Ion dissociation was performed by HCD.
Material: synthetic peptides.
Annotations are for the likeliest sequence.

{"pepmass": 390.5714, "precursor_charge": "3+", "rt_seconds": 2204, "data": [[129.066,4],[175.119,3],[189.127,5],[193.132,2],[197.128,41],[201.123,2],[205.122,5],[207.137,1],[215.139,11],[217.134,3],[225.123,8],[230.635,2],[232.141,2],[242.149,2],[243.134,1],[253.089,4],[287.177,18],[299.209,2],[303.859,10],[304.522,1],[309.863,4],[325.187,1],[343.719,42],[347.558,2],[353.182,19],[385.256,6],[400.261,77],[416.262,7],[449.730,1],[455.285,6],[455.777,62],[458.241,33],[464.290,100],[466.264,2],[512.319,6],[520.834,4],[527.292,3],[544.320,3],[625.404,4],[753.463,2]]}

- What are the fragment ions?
  175.119 [y(1)], 230.635 [y(3)++], 287.177 [y(4)++], 343.719 [y(5)++], 400.261 [y(6)++], 464.290 [y(7)++], 309.863 [y(7)+++], 520.834 [y(8)++], 347.558 [y(8)+++], 243.134 [b(2)], 455.285 [y(7)-H2O++], 455.777 [y(7)-NH3++], 512.319 [y(8)-NH3++], 225.123 [b(2)-H2O], 353.182 [b(3)-H2O], 466.264 [b(4)-H2O], 215.139 [a(2)], 242.149 [internal-IQ]

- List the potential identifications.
  EIQLLLRER
Confidence in the match: very strong, 99%